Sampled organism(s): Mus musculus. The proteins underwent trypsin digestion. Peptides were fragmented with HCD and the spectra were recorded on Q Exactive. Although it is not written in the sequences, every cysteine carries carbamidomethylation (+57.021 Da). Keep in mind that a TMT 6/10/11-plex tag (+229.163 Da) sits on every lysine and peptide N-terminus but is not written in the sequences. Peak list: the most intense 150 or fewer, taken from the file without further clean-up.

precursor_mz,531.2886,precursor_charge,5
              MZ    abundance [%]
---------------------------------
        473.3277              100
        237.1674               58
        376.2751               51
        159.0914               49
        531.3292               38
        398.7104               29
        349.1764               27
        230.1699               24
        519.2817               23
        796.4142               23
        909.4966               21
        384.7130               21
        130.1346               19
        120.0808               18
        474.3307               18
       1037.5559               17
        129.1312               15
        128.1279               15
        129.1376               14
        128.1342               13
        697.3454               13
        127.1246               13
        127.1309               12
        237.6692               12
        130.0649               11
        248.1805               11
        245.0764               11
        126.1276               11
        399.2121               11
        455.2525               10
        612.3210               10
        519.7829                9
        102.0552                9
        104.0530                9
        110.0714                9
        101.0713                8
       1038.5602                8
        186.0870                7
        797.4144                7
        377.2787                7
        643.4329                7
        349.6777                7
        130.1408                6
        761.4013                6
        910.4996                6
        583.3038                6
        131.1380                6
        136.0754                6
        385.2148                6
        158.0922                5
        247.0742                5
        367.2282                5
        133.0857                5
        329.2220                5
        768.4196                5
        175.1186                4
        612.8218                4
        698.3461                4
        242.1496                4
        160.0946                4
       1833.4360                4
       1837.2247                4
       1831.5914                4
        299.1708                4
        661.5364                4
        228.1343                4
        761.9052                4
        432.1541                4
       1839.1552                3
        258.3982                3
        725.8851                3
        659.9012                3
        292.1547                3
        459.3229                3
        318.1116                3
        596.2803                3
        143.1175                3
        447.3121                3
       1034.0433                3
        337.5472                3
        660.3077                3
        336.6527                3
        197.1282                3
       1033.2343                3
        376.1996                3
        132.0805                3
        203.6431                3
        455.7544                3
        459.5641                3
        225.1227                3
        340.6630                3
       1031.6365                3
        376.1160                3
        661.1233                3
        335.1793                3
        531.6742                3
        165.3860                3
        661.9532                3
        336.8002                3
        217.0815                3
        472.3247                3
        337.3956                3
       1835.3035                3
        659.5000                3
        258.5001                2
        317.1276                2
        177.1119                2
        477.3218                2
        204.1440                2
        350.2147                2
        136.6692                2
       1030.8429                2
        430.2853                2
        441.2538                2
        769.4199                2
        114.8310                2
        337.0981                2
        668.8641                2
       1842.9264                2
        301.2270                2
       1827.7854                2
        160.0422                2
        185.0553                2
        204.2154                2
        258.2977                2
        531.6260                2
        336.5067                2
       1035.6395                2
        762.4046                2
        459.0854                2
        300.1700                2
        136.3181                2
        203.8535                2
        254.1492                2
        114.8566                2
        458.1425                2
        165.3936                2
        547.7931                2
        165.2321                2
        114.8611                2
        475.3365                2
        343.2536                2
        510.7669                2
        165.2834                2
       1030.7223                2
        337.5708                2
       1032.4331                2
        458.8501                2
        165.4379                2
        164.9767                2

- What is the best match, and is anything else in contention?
  HTDNVIQWLNAMDEIGLPK
Assignment confidence: 0.99
Not ruled out: none close

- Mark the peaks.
  376.2751	y1
473.3277	y2
237.1674	y2(2+)
643.4329	y4
367.2282	b1
583.3038	b3
292.1547	b3(2+)
697.3454	b4
349.1764	b4(2+)
796.4142	b5
398.7104	b5(2+)
909.4966	b6
455.2525	b6(2+)
1037.5559	b7
519.2817	b7(2+)
612.3210	b8(2+)
668.8641	b9(2+)
725.8851	b10(2+)
761.4013	b11(2+)
340.6630	b4-NH3(2+)
510.7669	b7-NH3(2+)
768.4196	a5
158.0922	int NA-CO
186.0870	int NA
217.0815	int TD
228.1343	int LN
242.1496	int IQ
245.0764	int DE
247.0742	int MD
299.1708	int LNA
300.1700	int WL
317.1276	int NAM
318.1116	int AMD
376.1160	int MDE
432.1541	int NAMD
101.0713	immonium Q
102.0552	immonium E
104.0530	immonium M
110.0714	immonium H
159.0914	immonium W
230.1699	cleaved tag
126.1276	tag reporter
127.1246	tag reporter
127.1309	tag reporter
128.1279	tag reporter
128.1342	tag reporter
129.1312	tag reporter
129.1376	tag reporter
130.1346	tag reporter
130.1408	tag reporter
131.1380	tag reporter
160.0946	immonium W iso1
237.6692	y2(2+) iso1
349.6777	b4(2+) iso1
377.2787	y1 iso1
399.2121	b5(2+) iso1
455.7544	b6(2+) iso1
474.3307	y2 iso1
475.3365	y2 iso2
519.7829	b7(2+) iso1
612.8218	b8(2+) iso1
698.3461	b4 iso1
761.9052	b11(2+) iso1
762.4046	b11(2+) iso2
769.4199	a5 iso1
797.4144	b5 iso1
910.4996	b6 iso1
1038.5602	b7 iso1

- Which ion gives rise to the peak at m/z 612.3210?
  The ion observed at m/z 612.3210 is b8(2+). It represents the first 8 residues (HTDNVIQW), charge 2+.

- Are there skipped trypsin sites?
  Count: 0.